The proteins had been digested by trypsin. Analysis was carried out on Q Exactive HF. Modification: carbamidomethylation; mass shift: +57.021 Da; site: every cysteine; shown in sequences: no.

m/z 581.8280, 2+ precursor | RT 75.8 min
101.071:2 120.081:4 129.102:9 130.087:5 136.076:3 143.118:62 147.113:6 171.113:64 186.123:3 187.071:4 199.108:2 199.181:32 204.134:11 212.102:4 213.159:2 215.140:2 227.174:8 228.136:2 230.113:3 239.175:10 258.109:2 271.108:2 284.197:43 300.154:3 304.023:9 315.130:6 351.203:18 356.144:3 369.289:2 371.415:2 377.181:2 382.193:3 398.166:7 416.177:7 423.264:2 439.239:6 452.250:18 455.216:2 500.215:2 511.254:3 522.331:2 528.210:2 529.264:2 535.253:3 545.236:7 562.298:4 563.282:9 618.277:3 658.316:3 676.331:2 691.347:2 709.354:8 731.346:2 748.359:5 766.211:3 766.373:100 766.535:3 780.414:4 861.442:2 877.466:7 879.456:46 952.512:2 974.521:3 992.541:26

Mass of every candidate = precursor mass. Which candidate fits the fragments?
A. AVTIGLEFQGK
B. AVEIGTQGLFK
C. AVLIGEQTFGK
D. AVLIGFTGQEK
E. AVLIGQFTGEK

C, AVLIGEQTFGK. Counting the matched b and y ions gives 4 for A, 4 for B, 10 for C, 7 for D and 7 for E.

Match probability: 99%
Labelled peaks:
mz,ion
147.11,y(1)
204.13,y(2)
351.20,y(3)
452.25,y(4)
709.35,y(6)
766.37,y(7)
879.46,y(8)
992.54,y(9)
171.11,b(2)
284.20,b(3)
129.10,y(1)-H2O
130.09,y(1)-NH3
186.12,y(2)-H2O
562.30,y(5)-H2O
563.28,y(5)-NH3
691.35,y(6)-H2O
748.36,y(7)-H2O
861.44,y(8)-H2O
143.12,a(2)
187.07,internal GE
199.18,internal LI-CO
212.10,internal QT-H2O
213.16,internal VL
227.17,internal LI
230.11,internal QT
258.11,internal EQ
300.15,internal IGE
315.13,internal GEQ
377.18,internal QTF
416.18,internal GEQT
101.07,Q immonium
120.08,F immonium